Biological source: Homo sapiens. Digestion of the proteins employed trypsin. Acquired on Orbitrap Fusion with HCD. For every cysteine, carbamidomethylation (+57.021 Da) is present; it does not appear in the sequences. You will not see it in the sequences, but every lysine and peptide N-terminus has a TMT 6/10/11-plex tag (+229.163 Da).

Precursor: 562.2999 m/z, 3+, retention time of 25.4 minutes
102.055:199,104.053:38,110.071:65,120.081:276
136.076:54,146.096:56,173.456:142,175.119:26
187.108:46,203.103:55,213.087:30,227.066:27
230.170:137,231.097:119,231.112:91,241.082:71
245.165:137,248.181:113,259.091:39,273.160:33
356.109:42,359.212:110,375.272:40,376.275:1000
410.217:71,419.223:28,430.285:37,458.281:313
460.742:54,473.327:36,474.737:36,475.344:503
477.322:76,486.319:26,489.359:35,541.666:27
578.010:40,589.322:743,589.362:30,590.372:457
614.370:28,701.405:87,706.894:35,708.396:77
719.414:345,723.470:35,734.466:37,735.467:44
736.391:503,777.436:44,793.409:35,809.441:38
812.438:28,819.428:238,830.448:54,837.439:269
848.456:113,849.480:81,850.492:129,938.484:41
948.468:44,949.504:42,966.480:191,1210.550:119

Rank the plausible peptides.
- EVMFTEEDVK, confident, 99%

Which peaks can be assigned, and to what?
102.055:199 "Imm-E",104.053:38 "Imm-M",110.071:65 "?",120.081:276 "Imm-F"
136.076:54 "?",146.096:56 "?",173.456:142 "?",175.119:26 "?"
187.108:46 "?",203.103:55 "int. TE-28",213.087:30 "int. TE-18",227.066:27 "?"
230.170:137 "whole tag",231.097:119 "int. TE",231.112:91 "?",241.082:71 "int. EE-18"
245.165:137 "?",248.181:113 "?",259.091:39 "int. EE",273.160:33 "?"
356.109:42 "?",359.212:110 "b1",375.272:40 "?",376.275:1000 "y1"
410.217:71 "?",419.223:28 "?",430.285:37 "a2",458.281:313 "b2"
460.742:54 "?",473.327:36 "?",474.737:36 "?",475.344:503 "y2"
477.322:76 "?",486.319:26 "?",489.359:35 "?",541.666:27 "?"
578.010:40 "?",589.322:743 "b3",589.362:30 "?",590.372:457 "y3"
614.370:28 "?",701.405:87 "y4-18",706.894:35 "?",708.396:77 "a4"
719.414:345 "y4",723.470:35 "?",734.466:37 "?",735.467:44 "?"
736.391:503 "b4",777.436:44 "?",793.409:35 "?",809.441:38 "a5"
812.438:28 "?",819.428:238 "b5-18",830.448:54 "y5-18",837.439:269 "b5"
848.456:113 "y5",849.480:81 "?",850.492:129 "?",938.484:41 "a6"
948.468:44 "b6-18",949.504:42 "y6",966.480:191 "b6",1210.550:119 "b8"